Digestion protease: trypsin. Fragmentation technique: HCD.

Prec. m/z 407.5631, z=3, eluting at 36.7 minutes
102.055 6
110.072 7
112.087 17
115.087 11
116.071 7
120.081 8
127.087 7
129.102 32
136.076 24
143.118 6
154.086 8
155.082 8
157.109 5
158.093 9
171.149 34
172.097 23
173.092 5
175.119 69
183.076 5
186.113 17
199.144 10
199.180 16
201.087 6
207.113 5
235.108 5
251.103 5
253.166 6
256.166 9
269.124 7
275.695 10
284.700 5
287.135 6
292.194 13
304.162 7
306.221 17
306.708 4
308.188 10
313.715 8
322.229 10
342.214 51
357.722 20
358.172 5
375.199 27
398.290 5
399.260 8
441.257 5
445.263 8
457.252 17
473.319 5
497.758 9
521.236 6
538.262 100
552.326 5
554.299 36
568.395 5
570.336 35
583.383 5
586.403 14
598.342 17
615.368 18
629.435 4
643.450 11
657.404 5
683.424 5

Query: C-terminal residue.
Arginine, written R.

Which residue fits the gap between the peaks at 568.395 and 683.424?
Subtraction gives 115.029, which matches the residue mass of asparagine (N) with deamidation (115.027).

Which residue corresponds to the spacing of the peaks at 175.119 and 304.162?
The residue matching the gap of 129.043 is glutamate (E), residue mass 129.043.

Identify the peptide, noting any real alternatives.
LLRKGN(+0.98)YAER, probability 0.99

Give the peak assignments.
102.06	imm. E
112.09	imm. R-NH3
136.08	imm. Y
157.11	y1-H2O
158.09	y1-NH3
173.09	AE-CO internal
175.12	y1
183.08	AE-H2O internal
199.18	a2
201.09	AE internal
207.11	YA-CO internal
235.11	YA internal
275.70	b5-H2O++
284.70	b5++
287.14	y2-NH3
304.16	y2
342.21	b6++
358.17	y3-NH3
375.20	y3
398.29	LRK internal
457.25	RKGN(+0.98) internal
497.76	y8++
521.24	y4-NH3
538.26	y4
554.30	y9++
568.40	b5
683.42	b6

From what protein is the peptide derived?
Histone H2A type 1-A (H2AC1, Q96QV6), residues 34 to 43 (not unique: other genes encoding it, 8).

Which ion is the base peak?
Assignment for m/z 538.262: y4, i.e. the last 4 residues (YAER), charge 1+.